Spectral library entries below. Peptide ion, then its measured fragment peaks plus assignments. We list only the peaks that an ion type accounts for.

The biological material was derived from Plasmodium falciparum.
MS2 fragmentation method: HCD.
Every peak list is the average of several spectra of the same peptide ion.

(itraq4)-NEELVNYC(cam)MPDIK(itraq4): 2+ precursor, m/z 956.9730
133.043 3 immonium C(cam)
136.076 9 immonium Y
145.109 21 cleaved tag
213.087 6 int(PD)
214.119 3 int(VN)
231.157 5 a1
250.119 2 int(NY-CO)
259.152 23 b1
264.084 2 int(C(cam)M-CO)
278.114 3 int(NY)
291.215 70 y1
292.079 2 int(C(cam)M)
324.102 3 int(YC(cam))
326.171 2 int(PDI)
344.128 2 int(MPD)
360.201 7 a2
388.195 20 b2
404.299 100 y2
438.145 6 int(NYC(cam))
489.243 12 a3
500.212 4 b3-NH3
517.238 81 b3
519.327 5 y3
598.371 2 y4-H2O
602.328 12 a4
612.312 2 b4-H2O
613.297 3 b4-NH3
616.380 52 y4
630.323 53 b4
701.397 3 a5
729.391 18 b5
747.422 9 y5
843.434 13 b6
907.452 6 y6
1006.500 4 b7
1070.512 4 y7
1184.556 4 y8
1283.622 2 y9
Reliability: almost certain, 99%

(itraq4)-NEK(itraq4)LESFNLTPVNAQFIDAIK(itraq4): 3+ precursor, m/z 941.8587
145.109 8 cleaved tag
169.134 7 int(PV-CO)
197.129 5 int(PV)
291.215 41 y1
311.172 5 int(PVN)
382.208 4 int(PVNA)
388.195 2 b2
402.246 3 int(EK(itraq4))
404.299 14 y2
451.763 9 b5(2+)
475.336 31 y3
481.282 2 y7-NH3(2+)
486.273 5 b6-H2O(2+)
495.279 7 b6(2+)
510.268 3 int(PVNAQ)
559.808 6 b7-H2O(2+)
568.813 7 b7(2+)
590.363 20 y4
616.829 4 b8-H2O(2+)
617.326 5 b8-NH3(2+)
625.834 100 b8(2+)
632.397 2 a3
657.335 2 int(PVNAQF)
660.392 9 b3
680.392 5 y11(2+)
682.376 17 b9(2+)
703.448 12 y5
723.896 13 b10-H2O(2+)
732.899 4 b10(2+)
773.477 4 b4
850.516 12 y6
902.517 7 b5
923.500 2 b14(2+)
971.537 3 b6-H2O
978.574 3 y7
1049.613 3 y8
Reliability: almost certain, 99%

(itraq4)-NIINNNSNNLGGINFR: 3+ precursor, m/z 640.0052
145.109 13 cleaved tag
175.120 14 y1
184.072 9 int(NS-H2O)
200.140 9 int(IN-CO)
202.083 6 int(NS)
228.135 11 int(IN)
229.094 13 int(NN)
234.125 5 int(NF-CO)
259.153 29 b1
262.120 5 int(NF)
305.162 6 y2-NH3
322.189 6 y2
342.179 6 int(INN)
344.243 10 a2
419.207 7 y3-NH3
436.232 13 y3
457.328 7 a3
549.318 5 y4
606.338 21 y5
646.333 4 y6-NH3
663.360 100 y6
776.446 21 y7
827.452 6 b6
873.463 4 y8-NH3
890.489 13 y8
987.508 4 y9-NH3
1004.533 6 y9
Reliability: almost certain, 99%